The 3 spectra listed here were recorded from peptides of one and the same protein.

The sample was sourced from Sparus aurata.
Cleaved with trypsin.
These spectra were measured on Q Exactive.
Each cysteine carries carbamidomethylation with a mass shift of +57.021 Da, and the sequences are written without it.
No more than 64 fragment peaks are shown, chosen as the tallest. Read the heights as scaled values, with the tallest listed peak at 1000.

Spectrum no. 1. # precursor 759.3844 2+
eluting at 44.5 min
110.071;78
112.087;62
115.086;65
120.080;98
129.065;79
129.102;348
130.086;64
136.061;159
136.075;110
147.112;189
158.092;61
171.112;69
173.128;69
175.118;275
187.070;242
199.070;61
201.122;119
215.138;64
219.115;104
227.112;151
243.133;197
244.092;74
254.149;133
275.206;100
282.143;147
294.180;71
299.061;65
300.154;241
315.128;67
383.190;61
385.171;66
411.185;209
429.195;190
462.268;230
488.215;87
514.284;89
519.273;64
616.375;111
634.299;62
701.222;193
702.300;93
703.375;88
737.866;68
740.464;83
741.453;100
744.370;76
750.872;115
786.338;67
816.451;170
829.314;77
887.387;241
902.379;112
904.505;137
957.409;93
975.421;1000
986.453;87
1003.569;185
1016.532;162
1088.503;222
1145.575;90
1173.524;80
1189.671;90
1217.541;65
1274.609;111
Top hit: SREEAEAEVTALGR (0.99)
Fragment assignments:
175.118 y(1)
616.375 y(6)
816.451 y(8)
1016.532 y(10)
1145.575 y(11)
1274.609 y(12)
702.300 b(6)
902.379 b(8)
1173.524 b(11)
158.092 y(1)-NH3
227.112 b(2)-NH3
112.087 Imm-R-NH3
Probable co-eluting peptide: AGADNTVTMTSEYR, charge 2, m/z 758.34; its peaks: b(2) 129.065, b(4) 315.128, y(6) 786.338, y(7) 887.387, y(8) 986.453

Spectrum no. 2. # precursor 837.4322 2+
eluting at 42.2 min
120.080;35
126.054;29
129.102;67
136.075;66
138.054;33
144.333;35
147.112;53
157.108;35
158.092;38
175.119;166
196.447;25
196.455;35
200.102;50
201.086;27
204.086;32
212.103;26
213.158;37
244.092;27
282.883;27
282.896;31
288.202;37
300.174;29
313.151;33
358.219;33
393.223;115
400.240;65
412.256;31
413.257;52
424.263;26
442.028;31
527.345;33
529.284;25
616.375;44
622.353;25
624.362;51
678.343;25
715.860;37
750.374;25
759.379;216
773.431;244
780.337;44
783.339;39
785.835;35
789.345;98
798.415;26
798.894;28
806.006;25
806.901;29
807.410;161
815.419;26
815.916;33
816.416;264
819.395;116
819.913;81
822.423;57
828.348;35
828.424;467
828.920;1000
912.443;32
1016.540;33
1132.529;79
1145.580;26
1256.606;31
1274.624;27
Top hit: RSREEAEAEVTALGR (0.99)
Fragment assignments:
175.119 y(1)
616.375 y(6)
1016.540 y(10)
1145.580 y(11)
1274.624 y(12)
715.860 y(13)++
759.379 y(14)++
400.240 b(3)
529.284 b(4)
750.374 b(14)++
157.108 y(1)-H2O
158.092 y(1)-NH3
1256.606 y(12)-H2O
828.424 precursor-H2O++
828.920 precursor-NH3++
201.086 internal EA

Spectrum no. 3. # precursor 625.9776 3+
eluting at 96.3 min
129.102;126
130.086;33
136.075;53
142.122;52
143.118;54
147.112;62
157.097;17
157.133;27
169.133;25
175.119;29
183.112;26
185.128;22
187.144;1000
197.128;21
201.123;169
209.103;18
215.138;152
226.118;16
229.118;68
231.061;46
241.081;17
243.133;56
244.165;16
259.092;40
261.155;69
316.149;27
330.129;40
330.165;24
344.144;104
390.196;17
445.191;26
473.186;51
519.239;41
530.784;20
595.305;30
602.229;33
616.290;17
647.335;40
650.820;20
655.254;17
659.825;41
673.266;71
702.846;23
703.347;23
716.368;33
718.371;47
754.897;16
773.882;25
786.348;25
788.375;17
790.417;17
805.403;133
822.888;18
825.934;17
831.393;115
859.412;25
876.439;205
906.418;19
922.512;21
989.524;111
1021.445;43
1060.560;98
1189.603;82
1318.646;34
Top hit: TIDDLEEALASAKEENK (0.99)
Fragment assignments:
147.112 y(1)
261.155 y(2)
390.196 y(3)
519.239 y(4)
647.335 y(5)
718.371 y(6)
805.403 y(7)
876.439 y(8)
989.524 y(9)
1060.560 y(10)
530.784 y(10)++
1189.603 y(11)
595.305 y(11)++
1318.646 y(12)
659.825 y(12)++
716.368 y(13)++
773.882 y(14)++
831.393 y(15)++
215.138 b(2)
330.165 b(3)
445.191 b(4)
129.102 y(1)-H2O
130.086 y(1)-NH3
788.375 y(7)-NH3
859.412 y(8)-NH3
650.820 y(12)-H2O++
822.888 y(15)-NH3++
197.128 b(2)-H2O
187.144 a(2)
157.133 internal AL-CO
185.128 internal AL
201.123 internal ID-CO
229.118 internal ID
231.061 internal DD
241.081 internal EE-H2O
243.133 internal LE
259.092 internal EE
330.129 internal EEA
344.144 internal IDD
473.186 internal DDLE

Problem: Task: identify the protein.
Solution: Tropomyosin alpha-3 chain-like (LOC115581997, A0A671UX99).

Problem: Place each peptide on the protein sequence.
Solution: RSREEAEAEVTALGR (41-55), SREEAEAEVTALGR (42-55), TIDDLEEALASAKEENK (217-233).

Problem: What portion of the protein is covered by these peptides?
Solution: The peptides cover 32 of the 249 residues, i.e. 13%.